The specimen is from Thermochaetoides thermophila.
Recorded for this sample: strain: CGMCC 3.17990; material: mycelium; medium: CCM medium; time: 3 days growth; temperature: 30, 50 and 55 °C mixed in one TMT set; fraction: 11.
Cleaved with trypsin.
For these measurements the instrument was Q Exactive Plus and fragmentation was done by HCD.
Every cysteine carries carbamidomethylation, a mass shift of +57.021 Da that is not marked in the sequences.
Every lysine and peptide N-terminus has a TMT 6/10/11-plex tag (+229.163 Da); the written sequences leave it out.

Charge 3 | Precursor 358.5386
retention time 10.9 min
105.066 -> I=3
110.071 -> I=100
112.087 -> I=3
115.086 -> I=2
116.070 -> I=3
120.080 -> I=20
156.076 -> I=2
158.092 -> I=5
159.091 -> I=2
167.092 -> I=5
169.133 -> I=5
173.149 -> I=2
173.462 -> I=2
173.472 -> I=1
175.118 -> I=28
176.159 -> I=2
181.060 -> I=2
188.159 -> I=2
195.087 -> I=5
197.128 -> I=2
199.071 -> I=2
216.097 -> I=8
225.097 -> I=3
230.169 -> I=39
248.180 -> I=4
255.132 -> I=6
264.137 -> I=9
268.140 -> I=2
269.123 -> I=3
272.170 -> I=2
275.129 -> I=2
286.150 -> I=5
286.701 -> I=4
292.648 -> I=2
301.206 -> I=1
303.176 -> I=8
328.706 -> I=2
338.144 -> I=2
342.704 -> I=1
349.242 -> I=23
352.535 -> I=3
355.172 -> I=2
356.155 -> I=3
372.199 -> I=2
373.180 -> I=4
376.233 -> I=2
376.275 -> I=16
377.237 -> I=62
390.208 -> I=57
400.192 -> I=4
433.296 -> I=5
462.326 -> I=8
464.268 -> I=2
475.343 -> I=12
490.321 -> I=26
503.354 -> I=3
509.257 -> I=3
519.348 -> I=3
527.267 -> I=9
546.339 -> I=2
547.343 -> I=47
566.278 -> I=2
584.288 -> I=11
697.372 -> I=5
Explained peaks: 175.118: y1 +R, 303.176: y2 +Q, 390.208: y3 +S, 527.267: y4 +H, 264.137: y4++, 584.288: y5 +G, 292.648: y5++, 697.372: y6 +L, 377.237: b1 +F, 490.321: b2 +L, 547.343: b3 +G, 342.704: b4++ +H, 158.092: y1-NH3, 286.150: y2-NH3, 372.199: y3-H2O, 373.180: y3-NH3, 509.257: y4-H2O, 255.132: y4-H2O++, 566.278: y5-H2O, 349.242: a1, 462.326: a2, 519.348: a3, 352.535: p-H2O+++, 167.092: int. GH-CO, 195.087: int. GH, 216.097: int. SQ, 225.097: int. HS, 110.071: imm(H), 112.087: imm(R-NH3), 120.080: imm(F), 230.169: cleaved tag
Top hit: FLGHSQR, confident
Modified residues: only the fixed ones; Formula: C45[13C]4H77N14[15N]O12; Calculated mass: 1072.5981 Da; Mass error: -3.8 ppm; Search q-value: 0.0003; Precursor neutral mass: 1072.594 Da